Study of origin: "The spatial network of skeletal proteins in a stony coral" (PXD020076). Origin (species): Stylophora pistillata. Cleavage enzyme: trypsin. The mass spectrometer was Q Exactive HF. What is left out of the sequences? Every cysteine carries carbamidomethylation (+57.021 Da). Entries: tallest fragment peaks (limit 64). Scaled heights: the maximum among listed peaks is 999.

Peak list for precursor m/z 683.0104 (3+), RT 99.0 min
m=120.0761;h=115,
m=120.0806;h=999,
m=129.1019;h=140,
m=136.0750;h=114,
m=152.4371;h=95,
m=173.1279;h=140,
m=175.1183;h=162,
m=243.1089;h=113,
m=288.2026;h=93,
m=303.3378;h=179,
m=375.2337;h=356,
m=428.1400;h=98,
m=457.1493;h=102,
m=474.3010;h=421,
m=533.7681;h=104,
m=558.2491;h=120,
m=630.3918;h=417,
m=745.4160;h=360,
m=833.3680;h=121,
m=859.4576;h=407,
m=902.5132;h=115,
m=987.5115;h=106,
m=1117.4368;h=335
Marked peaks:
imm F: 120.08
a2: 173.13
y1: 175.12
int. NQ: 243.11
y2: 288.20
y3: 375.23
y4: 474.30
b6: 558.25
y6: 630.39
y7: 745.42
b8: 833.37
y8: 859.46
y9: 987.51
Candidate: LSGDNAFQINQNN(deam)GVVSLR, probability 0.99
Modified residues: deamidation on N13
Formula: C86H139N27O31
Precursor error: -1.8 ppm
Backbone bonds with an ion: 10 of 18
Organism: Stylophora pistillata
Observed mass: 2046.009 Da